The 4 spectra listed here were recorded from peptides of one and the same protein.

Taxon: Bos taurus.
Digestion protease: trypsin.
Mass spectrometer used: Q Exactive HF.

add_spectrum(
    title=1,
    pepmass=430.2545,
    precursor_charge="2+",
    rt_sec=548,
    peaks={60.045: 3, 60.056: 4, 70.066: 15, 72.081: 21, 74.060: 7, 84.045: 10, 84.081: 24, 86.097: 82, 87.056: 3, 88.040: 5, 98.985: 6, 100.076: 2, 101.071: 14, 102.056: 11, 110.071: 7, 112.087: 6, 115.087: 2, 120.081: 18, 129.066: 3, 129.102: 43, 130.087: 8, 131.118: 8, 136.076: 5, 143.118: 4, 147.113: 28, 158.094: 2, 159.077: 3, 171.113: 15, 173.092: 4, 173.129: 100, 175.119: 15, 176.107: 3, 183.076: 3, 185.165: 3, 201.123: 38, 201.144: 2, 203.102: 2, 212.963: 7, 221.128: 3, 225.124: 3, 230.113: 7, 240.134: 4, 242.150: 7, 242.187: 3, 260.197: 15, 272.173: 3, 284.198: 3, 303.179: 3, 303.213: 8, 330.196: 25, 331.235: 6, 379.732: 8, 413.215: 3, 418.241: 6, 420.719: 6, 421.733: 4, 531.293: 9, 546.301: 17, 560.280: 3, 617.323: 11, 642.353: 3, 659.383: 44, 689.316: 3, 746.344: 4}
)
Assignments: 147.113 y1, 303.213 y2, 418.241 y3, 546.301 y4, 659.383 y5, 330.196 y5²⁺, 379.732 y6²⁺, 201.123 b2, 129.102 y1-H2O, 130.087 y1-NH3, 642.353 y5-NH3, 74.060 a1, 173.129 a2, 242.150 int(LQ), 72.081 imm V, 84.045 imm Q-NH3, 84.081 imm K-NH3, 86.097 imm L/I, 88.040 imm D, 101.071 imm Q, 112.087 imm R-NH3
Suggested sequence: TVLQDRK
How sure: very strong

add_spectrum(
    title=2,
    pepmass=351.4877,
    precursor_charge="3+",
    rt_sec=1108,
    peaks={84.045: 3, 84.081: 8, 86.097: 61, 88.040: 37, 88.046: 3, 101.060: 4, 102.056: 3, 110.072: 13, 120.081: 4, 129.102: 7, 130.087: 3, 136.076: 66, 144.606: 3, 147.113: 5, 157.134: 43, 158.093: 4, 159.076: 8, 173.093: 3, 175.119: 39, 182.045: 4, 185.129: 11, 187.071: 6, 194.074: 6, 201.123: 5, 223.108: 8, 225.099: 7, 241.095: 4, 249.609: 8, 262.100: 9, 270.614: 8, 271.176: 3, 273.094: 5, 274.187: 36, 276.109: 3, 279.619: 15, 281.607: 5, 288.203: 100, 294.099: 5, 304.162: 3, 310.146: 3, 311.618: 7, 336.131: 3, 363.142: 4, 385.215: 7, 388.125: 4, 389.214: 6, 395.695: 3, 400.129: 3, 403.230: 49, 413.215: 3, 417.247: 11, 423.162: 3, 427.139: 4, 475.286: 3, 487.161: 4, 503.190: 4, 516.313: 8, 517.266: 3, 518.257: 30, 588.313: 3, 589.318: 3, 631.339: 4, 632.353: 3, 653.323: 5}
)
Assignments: 175.119 y1, 288.203 y2, 144.606 y2²⁺, 403.230 y3, 653.323 y5, 395.695 y6²⁺, 400.129 b3, 487.161 b4, 158.093 y1-NH3, 271.176 y2-NH3, 385.215 y3-H2O, 336.131 b3-CH4SO, 423.162 b4-CH4SO, 88.040 a1, 225.099 int(HS), 503.190 int(HSYD), 86.097 imm L/I, 110.072 imm H, 136.076 imm Y
Suggested sequence: DM[+15.9949]HSYDIR
How sure: very strong

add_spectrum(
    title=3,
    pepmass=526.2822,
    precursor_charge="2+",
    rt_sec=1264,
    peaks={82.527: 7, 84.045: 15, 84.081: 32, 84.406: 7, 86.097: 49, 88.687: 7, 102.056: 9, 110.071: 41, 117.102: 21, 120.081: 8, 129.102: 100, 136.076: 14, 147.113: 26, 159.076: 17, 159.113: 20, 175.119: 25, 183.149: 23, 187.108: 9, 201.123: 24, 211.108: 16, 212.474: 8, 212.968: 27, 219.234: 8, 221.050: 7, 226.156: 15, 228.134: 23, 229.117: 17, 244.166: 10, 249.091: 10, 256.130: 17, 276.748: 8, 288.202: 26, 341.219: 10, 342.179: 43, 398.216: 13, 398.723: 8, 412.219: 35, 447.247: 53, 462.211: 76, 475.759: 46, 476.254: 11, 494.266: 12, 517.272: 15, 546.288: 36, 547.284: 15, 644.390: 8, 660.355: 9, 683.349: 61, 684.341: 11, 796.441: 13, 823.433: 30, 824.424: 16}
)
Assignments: 175.119 y1, 288.202 y2, 546.288 y4, 683.349 y5, 342.179 y5²⁺, 796.441 y6, 398.723 y6²⁺, 447.247 y7²⁺, 475.759 y8²⁺, 159.076 b2, 256.130 b3, 228.134 a3, 517.272 precursor-H2O²⁺, 84.045 imm E-H2O, 86.097 imm L/I, 102.056 imm E, 110.071 imm H
Suggested sequence: TGPLHEELR
How sure: very strong

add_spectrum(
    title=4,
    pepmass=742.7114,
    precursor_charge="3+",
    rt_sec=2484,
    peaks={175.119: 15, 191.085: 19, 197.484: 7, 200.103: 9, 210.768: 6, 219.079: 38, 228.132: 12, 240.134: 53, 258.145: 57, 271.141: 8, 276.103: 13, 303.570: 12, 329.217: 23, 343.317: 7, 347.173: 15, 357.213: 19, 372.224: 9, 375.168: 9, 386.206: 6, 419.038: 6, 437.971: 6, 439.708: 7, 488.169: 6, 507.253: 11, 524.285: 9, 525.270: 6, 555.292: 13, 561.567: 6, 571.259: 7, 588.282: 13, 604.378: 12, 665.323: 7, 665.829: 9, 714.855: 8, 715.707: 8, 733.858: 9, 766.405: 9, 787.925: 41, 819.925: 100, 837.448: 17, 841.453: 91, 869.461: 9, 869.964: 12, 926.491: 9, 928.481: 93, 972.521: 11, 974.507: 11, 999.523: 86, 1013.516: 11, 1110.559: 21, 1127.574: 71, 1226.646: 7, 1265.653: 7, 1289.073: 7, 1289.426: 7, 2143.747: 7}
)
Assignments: 175.119 y1, 766.405 y6, 837.448 y7, 974.507 y8, 665.323 y11²⁺, 714.855 y12²⁺, 819.925 y14²⁺, 869.461 y15²⁺, 926.491 y16²⁺, 219.079 b2, 276.103 b3, 375.168 b4, 588.282 b6, 787.925 y14-CH4SO²⁺, 524.285 b6-CH4SO, 571.259 b6-NH3, 191.085 a2, 347.173 a4, 228.132 int(AGV), 271.141 int(GVN), 665.829 y11²⁺ 13C, 869.964 y15²⁺ 13C
Suggested sequence: M[+15.9949]AGVNVPLVAM[+15.9949]HHAYVVTER
How sure: very strong

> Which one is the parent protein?
Sarcosine dehydrogenase (SARDH, E1BB28).

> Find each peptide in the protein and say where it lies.
MAGVNVPLVAMHHAYVVTER (282-301), DMHSYDIR (437-444), TGPLHEELR (486-494), TVLQDRK (663-669).

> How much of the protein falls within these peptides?
44 of its 919 residues (5%).